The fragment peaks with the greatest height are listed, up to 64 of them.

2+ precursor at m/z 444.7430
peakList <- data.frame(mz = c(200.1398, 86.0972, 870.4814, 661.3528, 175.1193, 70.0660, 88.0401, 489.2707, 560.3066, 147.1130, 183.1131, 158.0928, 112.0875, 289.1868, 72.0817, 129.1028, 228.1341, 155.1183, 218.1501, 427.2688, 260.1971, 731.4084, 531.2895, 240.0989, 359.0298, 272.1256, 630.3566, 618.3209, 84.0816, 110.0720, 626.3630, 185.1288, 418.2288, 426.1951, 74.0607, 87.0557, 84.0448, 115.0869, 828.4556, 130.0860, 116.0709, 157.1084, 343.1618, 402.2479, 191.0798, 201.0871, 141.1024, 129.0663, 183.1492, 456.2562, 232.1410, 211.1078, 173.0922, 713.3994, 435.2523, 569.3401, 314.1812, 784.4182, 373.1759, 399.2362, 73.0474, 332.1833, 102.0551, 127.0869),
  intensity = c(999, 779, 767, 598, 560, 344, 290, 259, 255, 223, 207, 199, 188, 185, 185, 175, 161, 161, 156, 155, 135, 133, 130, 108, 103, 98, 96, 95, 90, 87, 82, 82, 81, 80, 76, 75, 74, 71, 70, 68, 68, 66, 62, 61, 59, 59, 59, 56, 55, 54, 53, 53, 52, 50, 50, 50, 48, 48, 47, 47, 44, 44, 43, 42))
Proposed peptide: NLTAAEAAK (confidence 99%)
Modifications: none | Elemental formula: C37H65N11O14 | Cleavages seen: 7 of 8 | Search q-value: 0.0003
Matched peaks: 147.1130 y1, 218.1501 y2, 289.1868 y3, 418.2288 y4, 489.2707 y5, 560.3066 y6, 661.3528 y7, 228.1341 b2, 129.1028 y1-H2O, 130.0860 y1-NH3, 211.1078 b2-NH3, 87.0557 a1, 200.1398 a2, 272.1256 internal-AAE, 343.1618 internal-AAEA, 74.0607 imm T, 84.0448 imm E-H2O, 84.0816 imm K-NH3, 86.0972 imm L/I, 102.0551 imm E

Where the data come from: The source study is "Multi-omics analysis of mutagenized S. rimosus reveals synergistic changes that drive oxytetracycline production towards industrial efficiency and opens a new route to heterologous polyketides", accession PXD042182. organism=Streptomyces rimosus subsp. rimosus. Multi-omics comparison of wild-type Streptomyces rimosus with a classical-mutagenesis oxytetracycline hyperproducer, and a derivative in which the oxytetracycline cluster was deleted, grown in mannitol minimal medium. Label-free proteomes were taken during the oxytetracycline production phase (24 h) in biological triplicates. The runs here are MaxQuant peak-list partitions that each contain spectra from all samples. Conditions of this sample: material: cells. The proteins were cleaved with trypsin. The mass spectrometer was Q Exactive HF. Fragments with a clear isotope pattern were recalculated as singly charged ions.